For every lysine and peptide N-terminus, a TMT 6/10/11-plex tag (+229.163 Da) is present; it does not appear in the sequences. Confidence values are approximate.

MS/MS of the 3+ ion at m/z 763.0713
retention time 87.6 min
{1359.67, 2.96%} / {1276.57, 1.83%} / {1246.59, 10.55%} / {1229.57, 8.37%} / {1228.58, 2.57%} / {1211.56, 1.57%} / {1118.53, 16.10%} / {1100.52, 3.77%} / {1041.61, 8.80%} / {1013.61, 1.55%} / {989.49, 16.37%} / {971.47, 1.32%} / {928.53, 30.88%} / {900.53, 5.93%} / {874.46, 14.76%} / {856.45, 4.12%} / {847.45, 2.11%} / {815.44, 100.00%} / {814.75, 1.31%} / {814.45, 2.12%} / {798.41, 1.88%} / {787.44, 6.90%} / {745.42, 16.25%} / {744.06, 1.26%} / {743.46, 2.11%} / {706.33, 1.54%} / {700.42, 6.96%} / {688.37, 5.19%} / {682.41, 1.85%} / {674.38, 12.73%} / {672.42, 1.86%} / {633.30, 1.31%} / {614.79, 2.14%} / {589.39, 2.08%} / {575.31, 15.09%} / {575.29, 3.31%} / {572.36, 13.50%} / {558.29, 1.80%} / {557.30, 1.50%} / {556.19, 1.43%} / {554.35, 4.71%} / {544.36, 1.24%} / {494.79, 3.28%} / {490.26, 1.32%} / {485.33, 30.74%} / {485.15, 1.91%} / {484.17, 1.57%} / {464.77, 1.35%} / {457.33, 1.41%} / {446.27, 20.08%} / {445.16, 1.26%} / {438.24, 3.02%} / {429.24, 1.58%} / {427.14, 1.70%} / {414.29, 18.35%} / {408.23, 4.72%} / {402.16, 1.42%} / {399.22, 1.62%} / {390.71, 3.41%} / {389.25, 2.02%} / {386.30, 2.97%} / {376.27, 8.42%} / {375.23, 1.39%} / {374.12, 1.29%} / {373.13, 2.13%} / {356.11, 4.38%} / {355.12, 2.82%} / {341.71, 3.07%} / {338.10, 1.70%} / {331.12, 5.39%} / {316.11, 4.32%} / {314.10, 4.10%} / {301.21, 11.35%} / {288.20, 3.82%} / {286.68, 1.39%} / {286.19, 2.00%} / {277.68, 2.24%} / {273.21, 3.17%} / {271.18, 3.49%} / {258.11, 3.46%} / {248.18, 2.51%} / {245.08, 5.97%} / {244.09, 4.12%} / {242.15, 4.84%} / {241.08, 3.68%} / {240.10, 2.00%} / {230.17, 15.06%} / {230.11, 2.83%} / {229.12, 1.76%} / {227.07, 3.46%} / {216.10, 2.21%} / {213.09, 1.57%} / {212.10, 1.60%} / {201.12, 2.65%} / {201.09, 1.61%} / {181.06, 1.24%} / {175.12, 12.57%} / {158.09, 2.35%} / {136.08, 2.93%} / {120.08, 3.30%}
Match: AIASQDLLQEDEAVEGTLR 99%
PTMs: only the fixed ones; Molecular formula: C94[13C]4H164N25[15N]O36; Monoisotopic mass: 2286.1906 Da; Precursor error: +0.6 ppm; Matched intensity: 83%; Species: Drosophila melanogaster; Precursor neutral mass: 2286.192 Da; Residues whose order the peaks leave open: none
Identified fragments:
y1	175.12
y2	288.20
y3	389.25
y4	446.27
y5	575.31
y6	674.38
y7	745.42
y8	874.46
y9	989.49
y10	1118.53
y11	1246.59
y12	1359.67
b1	301.21
b2	414.29
b3	485.33
b4	572.36
b5	700.42
b6	815.44
b7	928.53
b8	1041.61
y1-NH3	158.09
y2-NH3	271.18
y4-NH3	429.24
y5-H2O	557.30
y5-NH3	558.29
y8-H2O	856.45
y9-H2O	971.47
y10-H2O	1100.52
y11-H2O	1228.58
y11-NH3	1229.57
y11-H2O++	614.79
b4-H2O	554.35
b5-H2O	682.41
b6-NH3	798.41
a1	273.21
a2	386.30
a3	457.33
a4	544.36
a5	672.42
a7	900.53
a8	1013.61
internal-EA	201.09
internal-DL-CO	201.12
internal-SQ	216.10
internal-ED-H2O	227.07
internal-DL	229.12
internal-QE-CO	230.11
internal-QE-H2O	240.10
internal-LQ	242.15
internal-QD	244.09
internal-ED	245.08
internal-QE	258.11
internal-DEA	316.11
internal-SQD	331.12
internal-QED-H2O	355.12
internal-EDE-H2O	356.11
internal-QED	373.13
internal-EDE	374.12
internal-ASQD	402.16
internal-EDEA	445.16
intact tag	230.17

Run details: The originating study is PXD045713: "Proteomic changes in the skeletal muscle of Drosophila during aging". Material from Drosophila melanogaster was analysed. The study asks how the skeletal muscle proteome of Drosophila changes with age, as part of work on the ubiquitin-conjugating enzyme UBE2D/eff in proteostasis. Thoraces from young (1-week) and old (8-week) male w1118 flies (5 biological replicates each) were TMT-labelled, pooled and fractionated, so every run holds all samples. Conditions of this sample: run type: fraction series; strain: w1118; material: thorax (skeletal muscle), male; mixed conditions: age 1 week and 8 weeks; fraction: 2. The peptides come from proteins digested with trypsin. Run on Orbitrap Fusion, fragmented with HCD.